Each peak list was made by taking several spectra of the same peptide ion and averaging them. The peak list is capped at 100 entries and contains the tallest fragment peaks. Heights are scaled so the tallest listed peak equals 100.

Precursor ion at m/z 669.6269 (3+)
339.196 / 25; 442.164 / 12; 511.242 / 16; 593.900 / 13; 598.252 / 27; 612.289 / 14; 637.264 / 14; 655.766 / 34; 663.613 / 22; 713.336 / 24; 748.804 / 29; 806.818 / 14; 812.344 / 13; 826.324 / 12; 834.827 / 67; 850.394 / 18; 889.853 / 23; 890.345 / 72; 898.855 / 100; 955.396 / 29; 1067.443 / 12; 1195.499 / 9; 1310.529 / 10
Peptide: PIQGDWN(deam)GAGC(cam)HTNYSTK, probability 0.99
Theoretical neutral mass: 2005.8588 Da
Backbone bonds with an ion: 10 of 17
Protein's organism: Zea mays
Residues the ladder does not order: G4-D5, G8-A9, G10-C11, N14-K18
Annotated peaks:
y5	612.29
y6	713.34
y7	850.39
y9	1067.44
y11	1195.50
y11^2+	598.25
y12	1310.53
y12^2+	655.77
y13^2+	748.80
y15^2+	834.83
y16^2+	898.86
y17^2+	955.40
y17^3+	637.26
b3	339.20
b5	511.24
b7	812.34
y16-18^2+	889.85
y16-17^2+	890.35
precursor-18^3+	663.61

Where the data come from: The specimen is from Zea mays. Fragmentation was done with CID.